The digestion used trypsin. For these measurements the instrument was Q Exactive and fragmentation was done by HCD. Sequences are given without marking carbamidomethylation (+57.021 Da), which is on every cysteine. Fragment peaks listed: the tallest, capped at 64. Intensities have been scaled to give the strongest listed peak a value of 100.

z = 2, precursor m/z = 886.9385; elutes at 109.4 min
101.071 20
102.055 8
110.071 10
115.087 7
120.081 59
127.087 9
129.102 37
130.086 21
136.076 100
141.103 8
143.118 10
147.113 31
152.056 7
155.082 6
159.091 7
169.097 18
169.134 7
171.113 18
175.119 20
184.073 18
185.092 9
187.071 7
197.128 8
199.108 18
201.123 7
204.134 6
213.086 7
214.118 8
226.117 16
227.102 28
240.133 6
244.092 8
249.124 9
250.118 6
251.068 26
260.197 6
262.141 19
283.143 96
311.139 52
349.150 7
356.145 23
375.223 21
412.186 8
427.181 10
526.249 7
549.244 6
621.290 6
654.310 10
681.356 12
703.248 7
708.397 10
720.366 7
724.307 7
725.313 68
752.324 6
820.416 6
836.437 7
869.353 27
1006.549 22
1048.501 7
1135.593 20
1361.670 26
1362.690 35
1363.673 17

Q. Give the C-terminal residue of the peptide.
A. Lysine, written K.

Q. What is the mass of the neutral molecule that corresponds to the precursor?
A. It comes to 1771.862 Da, via (m/z − 1.00728) × 2.

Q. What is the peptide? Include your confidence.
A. YFTPEEAVQYGIIDK
Confidence in the match: confident
Runners-up: n/a

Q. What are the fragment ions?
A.
  147.113 y1
  262.141 y2
  375.223 y3
  708.397 y6
  836.437 y7
  1006.549 y9
  1135.593 y10
  1361.670 y12
  681.356 y12++
  311.139 b2
  412.186 b3
  129.102 y1-H2O
  130.086 y1-NH3
  283.143 a2
  143.118 internal AV-CO
  171.113 internal AV
  199.108 internal TP
  227.102 internal PE
  249.124 internal FT
  349.150 internal QYG
  356.145 internal PEE
  427.181 internal PEEA
  526.249 internal PEEAV
  654.310 internal PEEAVQ
  101.071 Imm-Q
  102.055 Imm-E
  120.081 Imm-F
  136.076 Imm-Y

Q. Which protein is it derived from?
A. ATP-dependent Clp protease proteolytic subunit (D9Q98_009825, A0A9D4TF41), residues 254 to 268.

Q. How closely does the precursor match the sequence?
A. The deviation from the calculated m/z of 886.9407 is -2.5 ppm.

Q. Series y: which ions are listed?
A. y1, y2, y3, y6, y7, y9, y10 and y12.

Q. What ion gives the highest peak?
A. At m/z 136.076: Imm-Y, corresponding to the immonium ion of tyrosine.